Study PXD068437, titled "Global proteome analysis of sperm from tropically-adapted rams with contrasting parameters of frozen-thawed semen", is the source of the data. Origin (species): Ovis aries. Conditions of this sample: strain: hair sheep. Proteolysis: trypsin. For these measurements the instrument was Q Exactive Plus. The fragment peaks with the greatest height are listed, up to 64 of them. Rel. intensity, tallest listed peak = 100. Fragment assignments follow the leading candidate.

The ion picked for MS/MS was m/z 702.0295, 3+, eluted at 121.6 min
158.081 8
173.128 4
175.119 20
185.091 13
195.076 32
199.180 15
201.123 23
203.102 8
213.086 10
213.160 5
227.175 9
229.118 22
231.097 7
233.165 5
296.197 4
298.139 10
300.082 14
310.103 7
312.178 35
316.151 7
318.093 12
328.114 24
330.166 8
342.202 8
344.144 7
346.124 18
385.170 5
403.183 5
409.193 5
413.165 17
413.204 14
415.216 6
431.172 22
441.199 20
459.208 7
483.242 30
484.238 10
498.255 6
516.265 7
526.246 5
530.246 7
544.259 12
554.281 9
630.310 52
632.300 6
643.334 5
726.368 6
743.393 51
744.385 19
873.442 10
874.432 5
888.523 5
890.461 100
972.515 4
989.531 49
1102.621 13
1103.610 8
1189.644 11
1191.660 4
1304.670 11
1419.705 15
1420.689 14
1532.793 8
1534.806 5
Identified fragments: 175.119 is y1; 312.178 is y2; 483.242 is y4; 630.310 is y5; 743.393 is y6; 890.461 is y7; 989.531 is y8; 1102.621 is y9; 1189.644 is y10; 1304.670 is y11; 1419.705 is y12; 1532.793 is y13; 231.097 is b2; 346.124 is b3; 459.208 is b4; 409.193 is y3-NH3; 726.368 is y6-NH3; 873.442 is y7-NH3; 972.515 is y8-NH3; 213.086 is b2-H2O; 328.114 is b3-H2O; 441.199 is b4-H2O; 554.281 is b5-H2O; 203.102 is a2; 173.128 is internal SL-CO; 199.180 is internal LL-CO; 201.123 is internal SL; 213.160 is internal LV; 227.175 is internal LL; 229.118 is internal DL; 298.139 is internal DSL-H2O; 300.082 is internal DDS-H2O; 316.151 is internal DSL; 318.093 is internal DDS; 330.166 is internal TDL; 342.202 is internal DLL; 344.144 is internal LDD; 415.216 is internal DSLV
Candidate peptides:
1. ETDLLLDDSLVFLFGNHR - 99%
Chemical formula: C95H146N24O30
Precursor mass error: +1.4 ppm
Matched intensity: 73%
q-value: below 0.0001
Measured neutral mass: 2103.067 Da
Residues the ladder does not order: E1-T2, G15-N16